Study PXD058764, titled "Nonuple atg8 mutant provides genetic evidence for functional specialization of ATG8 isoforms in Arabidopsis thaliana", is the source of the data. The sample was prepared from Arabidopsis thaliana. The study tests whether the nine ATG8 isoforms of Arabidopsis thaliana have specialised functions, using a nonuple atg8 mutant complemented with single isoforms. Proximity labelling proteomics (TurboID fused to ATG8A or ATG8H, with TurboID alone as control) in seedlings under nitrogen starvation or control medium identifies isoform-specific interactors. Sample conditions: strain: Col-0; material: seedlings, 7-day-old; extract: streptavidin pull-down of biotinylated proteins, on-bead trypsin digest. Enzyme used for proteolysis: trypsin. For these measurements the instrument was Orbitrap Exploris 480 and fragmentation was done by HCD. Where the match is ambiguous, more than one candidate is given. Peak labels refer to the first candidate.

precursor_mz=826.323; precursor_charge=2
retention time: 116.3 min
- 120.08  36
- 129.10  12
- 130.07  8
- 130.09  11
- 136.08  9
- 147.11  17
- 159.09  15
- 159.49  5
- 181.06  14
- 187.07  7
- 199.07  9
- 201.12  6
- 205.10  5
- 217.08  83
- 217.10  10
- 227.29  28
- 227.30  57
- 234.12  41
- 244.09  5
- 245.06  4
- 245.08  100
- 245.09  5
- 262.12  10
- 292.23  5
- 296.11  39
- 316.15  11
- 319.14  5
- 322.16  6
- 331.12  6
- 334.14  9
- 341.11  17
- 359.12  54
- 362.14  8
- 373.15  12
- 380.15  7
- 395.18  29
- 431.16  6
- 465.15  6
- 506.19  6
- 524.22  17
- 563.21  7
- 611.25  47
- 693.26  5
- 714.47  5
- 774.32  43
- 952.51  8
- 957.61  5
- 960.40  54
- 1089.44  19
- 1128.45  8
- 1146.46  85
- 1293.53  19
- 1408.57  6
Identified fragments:
147.11 → y1 +K
296.11 → y2 +C[Methylthio]
395.18 → y3 +V
524.22 → y4 +E
611.25 → y5 +S
774.32 → y6 +Y
960.40 → y7 +W
1089.44 → y8 +E
1146.46 → y9 +G
1293.53 → y10 +F
245.08 → b2 +DE
359.12 → b3 +N
506.19 → b4 +F
563.21 → b5 +G
129.10 → y1-H2O
130.09 → y1-NH3
341.11 → b3-H2O
217.08 → a2
331.12 → a3
187.07 → internal GE
205.10 → internal FG
234.12 → internal NF-CO
244.09 → internal EN
262.12 → internal NF
316.15 → internal SEV
319.14 → internal NFG
334.14 → internal FGE
362.14 → internal YSE-H2O
373.15 → internal GEW
380.15 → internal YSE
465.15 → internal SEVC[Methylthio]
120.08 → imm F
136.08 → imm Y
159.09 → imm W
Best match: DENFGEWYSEVC[Methylthio]K [near certain, 99%]
Mods: methylthio (MMTS) blocking on C12 | Theoretical neutral mass: 1650.6330 Da | Backbone bonds with an ion: 11 of 12 | Residues whose order the peaks leave open: D1-E2